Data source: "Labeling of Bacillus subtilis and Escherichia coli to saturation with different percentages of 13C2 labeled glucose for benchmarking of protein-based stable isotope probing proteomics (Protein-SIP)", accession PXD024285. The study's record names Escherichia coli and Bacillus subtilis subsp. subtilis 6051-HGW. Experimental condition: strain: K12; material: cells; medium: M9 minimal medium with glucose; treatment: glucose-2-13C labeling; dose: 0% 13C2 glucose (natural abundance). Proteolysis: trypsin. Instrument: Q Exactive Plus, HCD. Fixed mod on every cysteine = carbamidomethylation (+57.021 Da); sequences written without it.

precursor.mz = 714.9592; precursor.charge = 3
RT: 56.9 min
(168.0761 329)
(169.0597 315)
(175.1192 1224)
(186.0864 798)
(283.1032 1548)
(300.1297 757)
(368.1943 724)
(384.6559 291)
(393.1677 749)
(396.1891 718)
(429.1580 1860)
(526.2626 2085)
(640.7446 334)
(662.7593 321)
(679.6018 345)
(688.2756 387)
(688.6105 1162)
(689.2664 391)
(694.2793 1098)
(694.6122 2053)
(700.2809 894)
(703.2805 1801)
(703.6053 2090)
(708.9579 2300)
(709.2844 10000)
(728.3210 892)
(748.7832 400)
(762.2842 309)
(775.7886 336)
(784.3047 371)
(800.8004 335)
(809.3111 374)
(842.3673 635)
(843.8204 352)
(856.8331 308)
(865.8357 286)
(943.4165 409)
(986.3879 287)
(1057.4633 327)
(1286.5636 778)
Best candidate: QGNLYAGDTQNTNSDSYTR, carrying a calcium ion in place of two protons (+37.947 Da) at an undetermined site, 90%
Taxon: Escherichia coli
Precursor neutral mass: 2141.856 Da
Assignments:
| m/z | ion |
|---|---|
| 168.0761 | b2-H2O |
| 169.0597 | b2-NH3 |
| 175.1192 | y1 |
| 186.0864 | b2 |
| 283.1032 | b3-NH3 |
| 300.1297 | b3 |
| 396.1891 | b4-NH3 |
| 526.2626 | y4 |
| 708.9579 | parent-H2O(3+) |
| 709.2844 | parent-NH3(3+) |
| 728.3210 | y6 |
| 748.7832 | y13(2+) |
| 775.7886 | y14-NH3(2+) |
| 784.3047 | y14(2+) |
| 842.3673 | y7 |
| 856.8331 | y15-H2O(2+) |
| 865.8357 | y15(2+) |
| 943.4165 | y8 |
| 1057.4633 | y9 |
| 1286.5636 | y11 |